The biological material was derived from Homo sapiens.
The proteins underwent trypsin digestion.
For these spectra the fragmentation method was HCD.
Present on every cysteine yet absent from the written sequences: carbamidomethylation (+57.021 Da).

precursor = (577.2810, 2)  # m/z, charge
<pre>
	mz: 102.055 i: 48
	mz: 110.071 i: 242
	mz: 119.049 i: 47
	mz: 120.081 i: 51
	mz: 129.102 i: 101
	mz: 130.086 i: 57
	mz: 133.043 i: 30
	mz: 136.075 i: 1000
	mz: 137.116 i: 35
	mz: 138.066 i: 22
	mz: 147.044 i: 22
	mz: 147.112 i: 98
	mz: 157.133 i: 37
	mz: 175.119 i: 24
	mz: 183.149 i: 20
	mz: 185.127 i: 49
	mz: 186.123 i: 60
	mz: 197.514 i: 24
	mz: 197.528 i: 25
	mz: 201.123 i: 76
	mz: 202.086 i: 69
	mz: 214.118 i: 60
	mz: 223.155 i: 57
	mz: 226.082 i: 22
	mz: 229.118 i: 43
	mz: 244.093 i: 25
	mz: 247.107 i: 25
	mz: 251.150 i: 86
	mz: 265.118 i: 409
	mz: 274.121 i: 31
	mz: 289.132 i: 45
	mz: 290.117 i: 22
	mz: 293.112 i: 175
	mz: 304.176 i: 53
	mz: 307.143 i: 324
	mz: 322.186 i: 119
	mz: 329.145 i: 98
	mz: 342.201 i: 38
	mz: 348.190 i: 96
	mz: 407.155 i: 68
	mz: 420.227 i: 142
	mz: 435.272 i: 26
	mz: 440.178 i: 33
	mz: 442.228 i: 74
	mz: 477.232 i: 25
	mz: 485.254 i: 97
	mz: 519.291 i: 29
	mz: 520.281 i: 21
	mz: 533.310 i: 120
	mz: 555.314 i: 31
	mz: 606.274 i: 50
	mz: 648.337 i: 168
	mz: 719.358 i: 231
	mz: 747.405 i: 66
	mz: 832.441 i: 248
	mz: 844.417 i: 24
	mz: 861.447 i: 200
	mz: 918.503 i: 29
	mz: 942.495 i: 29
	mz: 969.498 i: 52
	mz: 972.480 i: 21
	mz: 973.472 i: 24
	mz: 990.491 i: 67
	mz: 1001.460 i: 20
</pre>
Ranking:
  YENVDLLCK - 99%
Modifications: only the fixed ones
Chemical formula: C50H80N12O17S
Monoisotopic mass: 1152.5485 Da
Protein: Protein diaphanous homolog 3 (DIAPH3, Q9NSV4)
Residues: 673-681
Protein's organism: Homo sapiens
Precursor neutral mass: 1152.547 Da
Labelled peaks:
* 147.112 = y1
* 307.143 = y2
* 420.227 = y3
* 533.310 = y4
* 648.337 = y5
* 747.405 = y6
* 861.447 = y7
* 990.491 = y8
* 293.112 = b2
* 407.155 = b3
* 129.102 = y1-H2O
* 130.086 = y1-NH3
* 289.132 = y2-H2O
* 290.117 = y2-NH3
* 844.417 = y7-NH3
* 972.480 = y8-H2O
* 973.472 = y8-NH3
* 265.118 = a2
* 186.123 = internal-NV-CO
* 201.123 = internal-DL-CO
* 214.118 = internal-NV
* 226.082 = internal-EN-H2O
* 229.118 = internal-DL
* 244.093 = internal-EN
* 274.121 = internal-LC
* 329.145 = internal-NVD
* 342.201 = internal-DLL
* 442.228 = internal-NVDL
* 102.055 = E immonium
* 133.043 = C(cam) immonium
* 136.075 = Y immonium